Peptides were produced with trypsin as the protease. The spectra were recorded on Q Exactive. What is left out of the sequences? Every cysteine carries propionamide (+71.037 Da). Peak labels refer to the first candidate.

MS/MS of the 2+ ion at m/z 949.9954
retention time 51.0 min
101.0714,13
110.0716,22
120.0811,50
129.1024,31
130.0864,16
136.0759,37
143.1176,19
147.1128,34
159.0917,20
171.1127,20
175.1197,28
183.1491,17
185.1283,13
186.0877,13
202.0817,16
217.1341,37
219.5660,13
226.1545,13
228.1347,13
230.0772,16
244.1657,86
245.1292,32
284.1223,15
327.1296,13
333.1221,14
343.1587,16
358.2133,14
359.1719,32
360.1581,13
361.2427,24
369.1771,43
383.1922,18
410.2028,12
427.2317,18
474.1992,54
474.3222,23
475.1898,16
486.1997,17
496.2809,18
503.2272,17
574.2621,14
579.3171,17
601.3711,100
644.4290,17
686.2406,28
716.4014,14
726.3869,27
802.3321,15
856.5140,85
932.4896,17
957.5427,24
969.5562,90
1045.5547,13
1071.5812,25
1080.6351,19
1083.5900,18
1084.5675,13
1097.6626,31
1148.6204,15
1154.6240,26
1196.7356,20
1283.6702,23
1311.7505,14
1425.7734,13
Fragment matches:
101.0714  Q immonium
120.0811  F immonium
129.1024  y1-H2O
130.0864  y1-NH3
147.1128  y1
202.0817  a3
230.0772  b3
284.1223  int. PDA
327.1296  b4
343.1587  int. DVQ
359.1719  int. PFN
360.1581  int. DPF
361.2427  y3
383.1922  int. PDAV
474.1992  b5
474.3222  y4
644.4290  y6
686.2406  b7-NH3
802.3321  b8
856.5140  y8
1080.6351  y10-NH3
1097.6626  y10
1196.7356  y11
1311.7505  y12
1425.7734  y13
Proposed peptide: GGDPFNDVQLPDAVITLK, secure, 99%
Elemental formula: C85H135N21O28
Calculated mass: 1897.9785 Da